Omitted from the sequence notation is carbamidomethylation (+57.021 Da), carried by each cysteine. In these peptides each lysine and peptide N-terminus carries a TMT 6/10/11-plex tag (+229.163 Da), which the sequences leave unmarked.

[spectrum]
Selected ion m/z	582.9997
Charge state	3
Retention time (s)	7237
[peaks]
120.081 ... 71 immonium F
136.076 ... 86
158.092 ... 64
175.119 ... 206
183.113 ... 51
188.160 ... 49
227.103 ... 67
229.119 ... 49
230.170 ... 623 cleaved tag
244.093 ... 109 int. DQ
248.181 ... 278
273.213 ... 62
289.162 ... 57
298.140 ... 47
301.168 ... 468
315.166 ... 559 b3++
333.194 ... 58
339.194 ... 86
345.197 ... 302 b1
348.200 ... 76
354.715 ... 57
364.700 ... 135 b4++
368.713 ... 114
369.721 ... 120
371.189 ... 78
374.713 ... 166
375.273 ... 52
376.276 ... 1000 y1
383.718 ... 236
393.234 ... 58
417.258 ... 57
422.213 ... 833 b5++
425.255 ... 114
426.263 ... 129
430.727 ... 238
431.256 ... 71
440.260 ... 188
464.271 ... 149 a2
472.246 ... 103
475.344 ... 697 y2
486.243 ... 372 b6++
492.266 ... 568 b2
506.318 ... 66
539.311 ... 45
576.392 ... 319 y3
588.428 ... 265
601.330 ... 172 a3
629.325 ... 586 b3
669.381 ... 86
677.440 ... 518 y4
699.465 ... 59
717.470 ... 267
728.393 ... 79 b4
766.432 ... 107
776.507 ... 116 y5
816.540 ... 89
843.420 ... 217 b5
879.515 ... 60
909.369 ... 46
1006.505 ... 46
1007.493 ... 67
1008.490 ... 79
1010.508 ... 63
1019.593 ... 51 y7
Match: DFHVDQVTTVK
Posterior probability: 99%
Alternatives: none found
Modifications: only the fixed ones
Theoretical neutral mass: 1745.9718 Da
Share of listed intensity explained: 61%
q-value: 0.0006
From protein: Alpha-1-antitrypsin (SERPINA1, P01009)
Position in protein: 231-241
Taxon: Homo sapiens
Measured neutral mass: 1745.977 Da
Termini: one end was not made by the enzyme

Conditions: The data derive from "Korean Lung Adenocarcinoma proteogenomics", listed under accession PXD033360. The sample originates from Homo sapiens. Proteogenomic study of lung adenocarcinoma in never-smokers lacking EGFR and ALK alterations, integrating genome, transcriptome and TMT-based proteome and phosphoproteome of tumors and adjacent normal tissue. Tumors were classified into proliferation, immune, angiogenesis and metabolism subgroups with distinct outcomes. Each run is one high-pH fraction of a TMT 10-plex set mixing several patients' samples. Recorded for this sample: material: lung tissue; clinical group: never-smoker lung adenocarcinoma without EGFR or ALK alteration; extract: tryptic peptides, high-pH reversed-phase fraction, global proteome; fraction: 10. The peptides come from proteins digested with trypsin. The spectra come from Q Exactive, and fragmentation was by HCD.